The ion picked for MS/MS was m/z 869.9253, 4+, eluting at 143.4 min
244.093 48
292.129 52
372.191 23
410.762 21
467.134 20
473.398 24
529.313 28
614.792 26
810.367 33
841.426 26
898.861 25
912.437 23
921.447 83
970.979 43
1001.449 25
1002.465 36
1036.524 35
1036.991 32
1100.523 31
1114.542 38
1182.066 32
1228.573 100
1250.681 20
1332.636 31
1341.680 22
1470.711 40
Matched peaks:
1228.573	y10
921.447	y16^2
292.129	int. YQ
244.093	b2
970.979	y17^2
1470.711	y12
1114.542	b10
1002.465	y8
1182.066	y20^2
1100.523	y19^2
529.313	y4
614.792	y10^2
1001.449	b9
912.437	y16-H2O^2
1341.680	y11
Proposed sequence: NEMLDIVDAIYQMVGNTVELPEEENTPEKR
Estimated confidence: 90%
Modifications: none
Error: +6.7 ppm
Bond coverage: 11 of 29
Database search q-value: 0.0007
Organism: Cricetulus griseus
Precursor neutral mass: 3475.672 Da

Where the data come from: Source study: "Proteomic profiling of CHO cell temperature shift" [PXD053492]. Organism of origin: Cricetulus griseus. Sample conditions: strain: CHO-K1 (monoclonal antibody producing); material: cells; medium: SFM-II; treatment: 37 °C (no shift). Digest: trypsin. Acquisition details: instrument Orbitrap Eclipse, fragmentation HCD.